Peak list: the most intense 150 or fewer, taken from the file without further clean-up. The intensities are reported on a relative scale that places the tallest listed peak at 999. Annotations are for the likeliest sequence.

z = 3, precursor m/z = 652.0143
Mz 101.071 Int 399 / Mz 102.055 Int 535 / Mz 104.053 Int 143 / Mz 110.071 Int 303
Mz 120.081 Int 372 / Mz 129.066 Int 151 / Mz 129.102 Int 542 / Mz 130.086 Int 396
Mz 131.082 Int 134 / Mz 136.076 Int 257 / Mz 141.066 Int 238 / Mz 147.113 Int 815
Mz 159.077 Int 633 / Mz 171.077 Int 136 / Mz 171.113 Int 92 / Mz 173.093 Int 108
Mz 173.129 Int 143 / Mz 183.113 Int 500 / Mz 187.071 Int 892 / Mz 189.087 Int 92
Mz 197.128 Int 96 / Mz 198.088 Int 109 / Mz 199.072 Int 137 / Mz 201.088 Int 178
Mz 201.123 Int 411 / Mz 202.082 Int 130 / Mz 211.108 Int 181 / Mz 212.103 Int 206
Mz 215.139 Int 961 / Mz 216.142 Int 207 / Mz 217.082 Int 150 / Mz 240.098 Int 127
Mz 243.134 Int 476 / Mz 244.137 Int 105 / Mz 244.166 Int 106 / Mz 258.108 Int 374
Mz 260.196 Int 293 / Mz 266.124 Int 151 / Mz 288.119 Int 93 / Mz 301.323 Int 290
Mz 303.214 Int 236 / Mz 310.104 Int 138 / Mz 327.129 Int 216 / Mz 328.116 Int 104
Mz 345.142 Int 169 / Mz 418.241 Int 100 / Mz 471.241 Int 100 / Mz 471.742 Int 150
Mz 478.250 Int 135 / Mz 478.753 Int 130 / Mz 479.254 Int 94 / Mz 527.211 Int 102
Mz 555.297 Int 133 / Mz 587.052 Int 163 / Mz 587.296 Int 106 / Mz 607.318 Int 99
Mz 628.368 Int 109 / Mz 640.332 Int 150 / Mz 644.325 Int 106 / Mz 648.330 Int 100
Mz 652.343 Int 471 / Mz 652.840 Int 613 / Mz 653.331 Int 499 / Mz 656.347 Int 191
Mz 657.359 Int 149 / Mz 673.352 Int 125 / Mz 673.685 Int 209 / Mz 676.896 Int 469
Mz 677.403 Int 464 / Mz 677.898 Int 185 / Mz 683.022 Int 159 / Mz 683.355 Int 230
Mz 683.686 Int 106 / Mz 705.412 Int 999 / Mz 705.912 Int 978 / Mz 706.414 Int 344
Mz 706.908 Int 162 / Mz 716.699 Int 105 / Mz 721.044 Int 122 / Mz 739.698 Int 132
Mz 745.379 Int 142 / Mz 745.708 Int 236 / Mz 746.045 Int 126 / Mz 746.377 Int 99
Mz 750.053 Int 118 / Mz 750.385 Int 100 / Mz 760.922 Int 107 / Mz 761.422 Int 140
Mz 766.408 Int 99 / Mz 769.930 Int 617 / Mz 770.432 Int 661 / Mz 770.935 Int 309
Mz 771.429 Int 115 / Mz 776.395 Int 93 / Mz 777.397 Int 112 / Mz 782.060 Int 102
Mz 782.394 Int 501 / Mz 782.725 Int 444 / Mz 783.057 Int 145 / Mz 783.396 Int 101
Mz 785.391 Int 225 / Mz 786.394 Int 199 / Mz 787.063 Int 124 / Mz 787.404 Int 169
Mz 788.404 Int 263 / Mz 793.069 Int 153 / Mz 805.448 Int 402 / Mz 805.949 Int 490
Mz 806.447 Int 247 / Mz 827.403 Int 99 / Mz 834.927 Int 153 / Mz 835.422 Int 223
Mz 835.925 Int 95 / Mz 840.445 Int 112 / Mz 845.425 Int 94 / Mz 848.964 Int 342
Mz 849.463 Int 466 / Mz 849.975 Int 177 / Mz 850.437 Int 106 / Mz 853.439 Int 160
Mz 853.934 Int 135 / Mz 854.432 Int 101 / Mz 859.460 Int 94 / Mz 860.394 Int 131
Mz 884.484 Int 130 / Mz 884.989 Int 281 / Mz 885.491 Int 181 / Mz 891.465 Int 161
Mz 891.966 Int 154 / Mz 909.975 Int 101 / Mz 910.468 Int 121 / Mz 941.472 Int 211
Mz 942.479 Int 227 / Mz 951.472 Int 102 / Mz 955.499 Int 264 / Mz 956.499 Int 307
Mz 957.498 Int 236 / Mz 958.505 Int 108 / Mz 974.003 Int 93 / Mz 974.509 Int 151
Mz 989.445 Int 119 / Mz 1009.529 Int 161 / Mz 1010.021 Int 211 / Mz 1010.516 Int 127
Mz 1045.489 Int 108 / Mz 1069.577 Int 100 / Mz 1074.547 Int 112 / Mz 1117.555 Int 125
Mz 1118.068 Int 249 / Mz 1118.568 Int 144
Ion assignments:
y14^2: 705.412
y14^2 isotope: 705.912
b2: 187.071
y1: 147.113
y15^2 isotope: 770.432
a2: 159.077
y15^2: 769.930
y1-H2O: 129.102
immonium E: 102.055
y16^2 isotope: 805.949
y13^2: 676.896
y17^2 isotope: 849.463
y13^2 isotope: 677.403
y16^2: 805.448
y1-NH3: 130.086
b3: 258.108
y14^2 2nd isotope: 706.414
y17^2: 848.964
y15^2 2nd isotope: 770.935
y2: 260.196
y16^2 2nd isotope: 806.447
b4-H2O: 327.129
y13^2 2nd isotope: 677.898
b4: 345.142
y15-NH3^2: 761.422
y18^2: 884.484
b3-H2O: 240.098
y17-NH3^2: 840.445
y12^2: 628.368
y15-H2O^2: 760.922
b6-H2O: 527.211
internal-EAS: 288.119
Best hit: GEASAEGPPLARVEASATLK
How sure: good
Also possible: none close
Modified residues: none | Elemental formula: C83H140N24O30 | Monoisotopic mass: 1953.0167 Da | Error: +2.2 ppm | Backbone bonds with an ion: 9 of 19 | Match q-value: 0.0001 | Protein match: Caskin-1 (Caskin1, Q6P9K8) | Protein positions: 1108-1127 | Order taken from the database: G1-E2, P9-T18

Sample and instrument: Biological source: Mus musculus. Sample conditions: strain: C57BL/10J; extract: SDS lysate, MED FASP LysC and trypsin digest. Protease for the digest: trypsin. The measurements used Q Exactive HF as the mass spectrometer and HCD for fragmentation.